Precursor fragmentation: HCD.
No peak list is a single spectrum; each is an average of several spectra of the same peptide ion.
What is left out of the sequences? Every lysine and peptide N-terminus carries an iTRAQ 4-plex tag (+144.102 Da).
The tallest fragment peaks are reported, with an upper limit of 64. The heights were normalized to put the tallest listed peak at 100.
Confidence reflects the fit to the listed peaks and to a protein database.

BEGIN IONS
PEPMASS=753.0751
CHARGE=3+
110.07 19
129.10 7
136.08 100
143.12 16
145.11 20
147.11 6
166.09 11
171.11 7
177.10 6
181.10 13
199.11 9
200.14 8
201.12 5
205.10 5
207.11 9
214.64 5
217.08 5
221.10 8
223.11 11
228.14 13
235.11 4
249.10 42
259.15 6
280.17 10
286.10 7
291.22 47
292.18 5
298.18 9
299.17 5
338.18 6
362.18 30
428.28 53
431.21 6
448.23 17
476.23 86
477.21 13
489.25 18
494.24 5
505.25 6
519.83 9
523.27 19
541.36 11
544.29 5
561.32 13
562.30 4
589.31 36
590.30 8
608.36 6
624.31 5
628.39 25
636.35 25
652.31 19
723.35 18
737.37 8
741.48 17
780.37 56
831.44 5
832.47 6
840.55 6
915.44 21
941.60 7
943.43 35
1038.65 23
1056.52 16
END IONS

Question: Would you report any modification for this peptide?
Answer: No modifications to list.

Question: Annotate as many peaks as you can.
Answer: {"291.22": "y1 +K", "428.28": "y2 +H", "214.64": "y2++", "541.36": "y3 +I", "628.39": "y4 +S", "741.48": "y5 +L", "840.55": "y6 +V", "941.60": "y7 +T", "1038.65": "y8 +P", "519.83": "y8++", "259.15": "b1 +N", "489.25": "b3 +TE", "652.31": "b4 +Y", "723.35": "b5 +A", "780.37": "b6 +G", "943.43": "b7 +Y", "1056.52": "b8 +L", "624.31": "a4", "915.44": "a7", "171.11": "PT-CO internal", "181.10": "PT-H2O internal", "199.11": "PT internal", "201.12": "TV internal", "207.11": "YA-CO internal", "235.11": "YA internal", "280.17": "PTV-H2O internal", "298.18": "PTV internal", "338.18": "SIH internal", "110.07": "immonium H", "136.08": "immonium Y", "145.11": "tag ion"}

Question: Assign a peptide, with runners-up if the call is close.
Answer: NTEYAGYLYPTVLSIHK (0.99)

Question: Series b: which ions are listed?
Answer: b1, b3, b4, b5, b6, b7 and b8.

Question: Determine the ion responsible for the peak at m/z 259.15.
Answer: The annotation at m/z 259.15 is b1, which stands for the first residue (N), charge 1+.